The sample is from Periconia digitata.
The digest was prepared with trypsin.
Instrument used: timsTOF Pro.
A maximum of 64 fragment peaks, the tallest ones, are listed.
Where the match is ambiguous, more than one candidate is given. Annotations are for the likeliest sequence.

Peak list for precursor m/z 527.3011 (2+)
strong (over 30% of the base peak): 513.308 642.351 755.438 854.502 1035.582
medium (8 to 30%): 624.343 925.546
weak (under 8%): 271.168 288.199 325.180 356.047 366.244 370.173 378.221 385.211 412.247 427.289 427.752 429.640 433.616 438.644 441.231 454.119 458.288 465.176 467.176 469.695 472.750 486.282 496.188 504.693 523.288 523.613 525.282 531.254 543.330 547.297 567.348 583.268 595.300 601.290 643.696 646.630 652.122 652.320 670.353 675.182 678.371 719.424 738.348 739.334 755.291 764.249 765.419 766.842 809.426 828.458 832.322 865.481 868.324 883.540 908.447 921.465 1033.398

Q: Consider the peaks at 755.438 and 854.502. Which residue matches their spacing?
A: A gap of 99.064 fits valine (V), residue mass 99.068.

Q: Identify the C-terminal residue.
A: The residue is arginine (R).

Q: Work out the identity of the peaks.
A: 378.22 [y7++], 412.25 [b4], 427.75 [y8++], 513.31 [y5], 523.29 [b5-H2O], 595.30 [b6-NH3], 624.34 [y6-H2O], 642.35 [y6], 652.32 [b7-NH3], 755.44 [y7], 765.42 [b8-NH3], 854.50 [y8], 925.55 [y9]

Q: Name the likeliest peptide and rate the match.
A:
  QAVIEAGIPR, confident